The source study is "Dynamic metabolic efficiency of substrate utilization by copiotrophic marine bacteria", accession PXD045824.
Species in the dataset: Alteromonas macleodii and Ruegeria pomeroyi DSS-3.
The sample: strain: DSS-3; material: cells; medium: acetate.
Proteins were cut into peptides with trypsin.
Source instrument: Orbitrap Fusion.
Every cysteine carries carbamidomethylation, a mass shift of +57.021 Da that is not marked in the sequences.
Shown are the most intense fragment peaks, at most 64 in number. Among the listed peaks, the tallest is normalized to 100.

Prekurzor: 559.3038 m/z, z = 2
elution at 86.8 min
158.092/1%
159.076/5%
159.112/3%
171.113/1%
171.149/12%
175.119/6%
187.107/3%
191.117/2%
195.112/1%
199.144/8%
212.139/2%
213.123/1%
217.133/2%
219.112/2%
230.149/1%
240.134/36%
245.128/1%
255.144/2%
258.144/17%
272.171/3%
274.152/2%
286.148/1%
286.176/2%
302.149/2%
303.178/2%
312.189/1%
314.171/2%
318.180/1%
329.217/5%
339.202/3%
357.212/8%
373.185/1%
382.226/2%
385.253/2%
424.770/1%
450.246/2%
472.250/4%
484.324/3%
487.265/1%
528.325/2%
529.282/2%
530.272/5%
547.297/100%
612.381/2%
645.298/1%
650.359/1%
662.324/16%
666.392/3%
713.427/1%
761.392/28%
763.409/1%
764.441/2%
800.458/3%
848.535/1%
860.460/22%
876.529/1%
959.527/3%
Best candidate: ASVVVDPFGAR, 99%
Bonds covered: 8 of 10
Protein's organism: Ruegeria pomeroyi
Fragment ions:
158.092/1% "y(1)-NH3"
159.076/5% "b(2)"
159.112/3% "internal SV-CO"
171.113/1% "unassigned"
171.149/12% "internal VV-CO"
175.119/6% "y(1)"
187.107/3% "internal SV"
191.117/2% "unassigned"
195.112/1% "unassigned"
199.144/8% "internal VV"
212.139/2% "unassigned"
213.123/1% "unassigned"
217.133/2% "internal PF-CO"
219.112/2% "unassigned"
230.149/1% "a(3)"
240.134/36% "b(3)-H2O"
245.128/1% "internal PF"
255.144/2% "unassigned"
258.144/17% "b(3)"
272.171/3% "unassigned"
274.152/2% "y(5)++"
286.148/1% "y(3)-NH3"
286.176/2% "internal SVV"
302.149/2% "internal PFG"
303.178/2% "y(3)"
312.189/1% "unassigned"
314.171/2% "internal VVD"
318.180/1% "unassigned"
329.217/5% "a(4)"
339.202/3% "b(4)-H2O"
357.212/8% "b(4)"
373.185/1% "internal PFGA"
382.226/2% "unassigned"
385.253/2% "unassigned"
424.770/1% "unassigned"
450.246/2% "y(4)"
472.250/4% "unassigned"
484.324/3% "unassigned"
487.265/1% "unassigned"
528.325/2% "unassigned"
529.282/2% "unassigned"
530.272/5% "y(5)-NH3"
547.297/100% "y(5)"
612.381/2% "unassigned"
645.298/1% "y(6)-NH3"
650.359/1% "unassigned"
662.324/16% "y(6)"
666.392/3% "unassigned"
713.427/1% "unassigned"
761.392/28% "y(7)"
763.409/1% "unassigned"
764.441/2% "unassigned"
800.458/3% "unassigned"
848.535/1% "unassigned"
860.460/22% "y(8)"
876.529/1% "unassigned"
959.527/3% "y(9)"
Apparently also in the isolation window: LGLRPEPISTQVIPR, charge 3, m/z 559.33; its peaks: 171.11: b(2), 272.17: y(2), 385.25: y(3), 484.32: y(4), 612.38: y(5), 666.39: b(6), 713.43: y(6), 800.46: y(7), 876.53: b(8)